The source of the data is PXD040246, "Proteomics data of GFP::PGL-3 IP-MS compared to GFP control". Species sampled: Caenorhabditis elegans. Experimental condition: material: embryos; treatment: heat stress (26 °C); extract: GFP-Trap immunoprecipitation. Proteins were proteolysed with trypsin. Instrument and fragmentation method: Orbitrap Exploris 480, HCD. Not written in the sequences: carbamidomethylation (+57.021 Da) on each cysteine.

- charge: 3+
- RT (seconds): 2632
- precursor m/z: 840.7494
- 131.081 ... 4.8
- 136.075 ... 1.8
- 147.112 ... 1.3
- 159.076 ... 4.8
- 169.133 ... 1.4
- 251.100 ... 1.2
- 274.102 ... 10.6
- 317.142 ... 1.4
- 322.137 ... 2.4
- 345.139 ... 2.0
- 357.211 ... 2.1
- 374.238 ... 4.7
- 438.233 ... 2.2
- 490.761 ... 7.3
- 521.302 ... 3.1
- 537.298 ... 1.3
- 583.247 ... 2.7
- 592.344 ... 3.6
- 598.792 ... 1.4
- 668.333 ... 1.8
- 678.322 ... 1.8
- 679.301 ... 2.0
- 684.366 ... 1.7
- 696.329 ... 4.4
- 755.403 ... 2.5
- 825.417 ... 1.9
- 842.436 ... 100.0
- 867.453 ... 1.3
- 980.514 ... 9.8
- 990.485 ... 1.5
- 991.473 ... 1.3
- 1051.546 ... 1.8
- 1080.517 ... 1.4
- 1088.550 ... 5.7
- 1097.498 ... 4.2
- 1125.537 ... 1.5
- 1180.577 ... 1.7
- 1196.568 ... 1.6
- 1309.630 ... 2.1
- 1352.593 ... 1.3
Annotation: y1 +K 147.112, y4 +FGS 438.233, y5 +V 537.298, y6 +F 684.366, y7 +A 755.403, y9 +PQ 980.514, y9^2 490.761, y10 +A 1051.546, y11 +E 1180.577, y12 +E 1309.630, y18^2 990.485, y20^2 +PV 1088.550, b2 +SA 159.076, b3 +D 274.102, b4 +A 345.139, a2 131.081, a4 317.142, internal KEV 357.211
ID: SADAPVANEKEVEEAPQAFVFGSK (prob. 0.99)
Modifications: none; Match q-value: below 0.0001; Protein: RanBD1 domain-containing protein (ran-5, Q21961); Protein positions: 51-74; Measured neutral mass: 2519.226 Da